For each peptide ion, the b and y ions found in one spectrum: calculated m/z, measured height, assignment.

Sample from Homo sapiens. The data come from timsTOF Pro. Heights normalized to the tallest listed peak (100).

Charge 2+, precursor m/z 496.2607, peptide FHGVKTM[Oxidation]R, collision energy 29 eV
{285.135, 61} <b2>
{342.156, 33} <b3>
{423.202, 29} <y3>
{551.297, 29} <y4>
{707.387, 100} <y6>
{844.446, 36} <y7>

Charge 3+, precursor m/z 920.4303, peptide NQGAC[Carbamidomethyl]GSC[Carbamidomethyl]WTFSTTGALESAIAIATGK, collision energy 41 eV
{243.109, 24} <b2>
{305.182, 45} <y3>
{371.167, 58} <b4>
{376.219, 73} <y4>
{489.303, 32} <y5>
{560.340, 46} <y6>
{588.219, 43} <b6>
{673.424, 44} <y7>
{744.461, 30} <y8>
{831.493, 34} <y9>
{960.536, 53} <y10>
{1021.361, 5} <b9>
{1073.620, 25} <y11>
{1122.409, 100} <b10>
{1201.679, 25} <y13>
{1269.478, 14} <b11>
{1302.726, 35} <y14>

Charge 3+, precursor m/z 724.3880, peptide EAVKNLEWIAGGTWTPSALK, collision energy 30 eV
{485.753, 45} <b8²⁺>
{509.272, 72} <y10²⁺>
{515.319, 100} <y5>
{577.814, 78} <b10²⁺>
{616.366, 39} <y6>
{655.377, 59} <b6>
{784.420, 39} <b7>
{802.446, 30} <y7>
{903.493, 50} <y8>
{960.515, 37} <y9>
{970.499, 35} <b8>
{1017.536, 35} <y10>
{1083.583, 56} <b9>
{1088.573, 18} <y11>

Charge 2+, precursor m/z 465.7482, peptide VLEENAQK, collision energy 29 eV
{275.171, 100} <y2>
{460.251, 33} <y4>
{589.294, 61} <y5>
{718.337, 38} <y6>
{784.384, 20} <b7>
{831.421, 27} <y7>

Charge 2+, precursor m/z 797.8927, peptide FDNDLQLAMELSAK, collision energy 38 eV
{305.182, 41} <y3>
{377.146, 37} <b3>
{418.266, 40} <y4>
{492.173, 51} <b4>
{547.309, 79} <y5>
{605.257, 85} <b5>
{678.349, 71} <y6>
{733.315, 58} <b6>
{749.386, 60} <y7>
{846.399, 76} <b7>
{862.470, 49} <y8>
{917.436, 40} <b8>
{990.529, 26} <y9>
{1103.613, 30} <y10>
{1218.640, 100} <y11>

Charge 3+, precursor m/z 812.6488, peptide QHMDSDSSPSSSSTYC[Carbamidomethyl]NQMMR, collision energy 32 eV
{437.200, 46} <y3>
{444.661, 70} <b8²⁺>
{501.701, 24} <y7²⁺>
{512.192, 35} <b4>
{536.704, 28} <b10²⁺>
{565.258, 53} <y4>
{580.220, 57} <b11²⁺>
{599.224, 65} <b5>
{667.252, 74} <b13²⁺>
{679.301, 80} <y5>
{682.773, 61} <y11²⁺>
{774.816, 86} <y13²⁺>
{801.283, 41} <b7>
{839.332, 85} <y6>
{888.315, 100} <b8>
{1002.395, 48} <y7>
{1065.894, 57} <b19²⁺>
{1072.400, 50} <b10>
{1103.443, 49} <y8>
{1190.475, 52} <y9>
{1277.507, 47} <y10>